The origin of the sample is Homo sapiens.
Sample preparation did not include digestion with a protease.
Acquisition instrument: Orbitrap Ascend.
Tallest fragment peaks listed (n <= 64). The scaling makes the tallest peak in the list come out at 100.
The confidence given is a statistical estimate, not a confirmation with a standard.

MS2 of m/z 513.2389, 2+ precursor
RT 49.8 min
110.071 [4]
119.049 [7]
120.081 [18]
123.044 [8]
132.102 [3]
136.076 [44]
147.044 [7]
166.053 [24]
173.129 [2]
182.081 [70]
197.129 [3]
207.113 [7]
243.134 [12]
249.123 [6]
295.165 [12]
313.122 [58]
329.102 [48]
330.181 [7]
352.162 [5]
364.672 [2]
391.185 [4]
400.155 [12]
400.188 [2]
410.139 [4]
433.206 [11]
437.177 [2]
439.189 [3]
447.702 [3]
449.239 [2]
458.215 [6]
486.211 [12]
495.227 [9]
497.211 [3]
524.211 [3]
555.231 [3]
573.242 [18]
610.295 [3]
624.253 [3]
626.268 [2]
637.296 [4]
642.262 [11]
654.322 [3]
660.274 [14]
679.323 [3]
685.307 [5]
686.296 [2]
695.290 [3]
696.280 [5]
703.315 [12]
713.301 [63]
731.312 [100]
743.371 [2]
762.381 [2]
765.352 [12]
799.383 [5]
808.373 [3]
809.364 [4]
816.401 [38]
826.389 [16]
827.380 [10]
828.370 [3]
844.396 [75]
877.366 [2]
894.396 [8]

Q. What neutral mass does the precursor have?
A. Taking the proton mass 1.00728 off the m/z and then multiplying by 2 gives 1024.463 Da.

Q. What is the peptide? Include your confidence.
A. SFNHSSALY
Confidence in the match: 0.99
Other contenders: n/a

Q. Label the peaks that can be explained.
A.
  110.071 immonium H
  120.081 immonium F
  136.076 immonium Y
  182.081 y1+
  207.113 a2+
  295.165 y2+
  458.215 a4+
  486.211 b4+
  555.231 b5-H2O+
  573.242 b5+
  642.262 b6-H2O+
  660.274 b6+
  703.315 a7+
  713.301 b7-H2O+
  731.312 b7+
  816.401 a8+
  826.389 b8-H2O+
  844.396 b8+